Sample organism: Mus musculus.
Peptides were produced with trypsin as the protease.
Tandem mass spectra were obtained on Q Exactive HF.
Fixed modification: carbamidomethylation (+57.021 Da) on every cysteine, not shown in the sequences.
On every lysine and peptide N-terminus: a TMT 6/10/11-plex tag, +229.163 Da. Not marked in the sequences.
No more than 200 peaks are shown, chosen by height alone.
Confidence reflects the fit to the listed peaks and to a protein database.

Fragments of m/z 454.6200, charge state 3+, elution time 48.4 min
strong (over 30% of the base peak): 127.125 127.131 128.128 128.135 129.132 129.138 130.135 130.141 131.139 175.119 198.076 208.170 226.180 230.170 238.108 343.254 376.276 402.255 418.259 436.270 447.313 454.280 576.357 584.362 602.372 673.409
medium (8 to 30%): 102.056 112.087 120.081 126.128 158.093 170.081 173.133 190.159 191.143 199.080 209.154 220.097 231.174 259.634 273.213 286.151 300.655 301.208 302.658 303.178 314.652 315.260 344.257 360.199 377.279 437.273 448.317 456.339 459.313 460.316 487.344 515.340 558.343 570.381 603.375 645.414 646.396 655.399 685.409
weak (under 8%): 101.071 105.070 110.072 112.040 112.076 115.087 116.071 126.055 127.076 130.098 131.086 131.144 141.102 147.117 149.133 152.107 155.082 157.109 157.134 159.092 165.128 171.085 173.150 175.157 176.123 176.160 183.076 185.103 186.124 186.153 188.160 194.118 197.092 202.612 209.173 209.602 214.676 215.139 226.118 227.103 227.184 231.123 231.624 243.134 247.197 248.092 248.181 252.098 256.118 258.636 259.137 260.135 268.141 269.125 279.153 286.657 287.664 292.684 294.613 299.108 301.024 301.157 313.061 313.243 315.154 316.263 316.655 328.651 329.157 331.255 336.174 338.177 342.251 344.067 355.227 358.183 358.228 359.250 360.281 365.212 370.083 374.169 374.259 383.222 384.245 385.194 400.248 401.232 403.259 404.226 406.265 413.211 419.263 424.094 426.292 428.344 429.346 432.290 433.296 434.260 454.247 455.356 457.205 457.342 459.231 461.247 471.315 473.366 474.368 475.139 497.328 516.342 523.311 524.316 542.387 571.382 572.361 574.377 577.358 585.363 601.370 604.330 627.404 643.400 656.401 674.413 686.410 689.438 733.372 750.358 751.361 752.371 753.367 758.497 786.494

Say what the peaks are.
imm E	102.056
reporter	126.128
reporter	127.125
reporter	127.131
reporter	128.128
reporter	128.135
reporter	129.132
reporter	129.138
reporter	130.135
reporter	130.141
reporter	131.139
reporter	131.144
whole tag	230.170
whole tag M+1	231.174
a1	273.213
b1	301.208
y1-17	359.250
a2	374.259
y1	376.276
y1 M+1	377.279
b2-18	384.245
b2	402.255
b2 M+1	403.259
y2	447.313
y2 M+1	448.317
a3	487.344
b3-18	497.328
b3	515.340
b3 M+1	516.342
y3-18	558.343
a4	574.377
y3	576.357
y3 M+1	577.358
b4-18	584.362
b4-18 M+1	585.363
b4	602.372
b4 M+1	603.375
a5	645.414
b5-18	655.399
b5-18 M+1	656.401
b5	673.409
b5 M+1	674.413
y4	689.438
a6	758.497
b6	786.494

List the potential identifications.
* ATISALEAK (prob. 99%)

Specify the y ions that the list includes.
y1, y2, y3 and y4.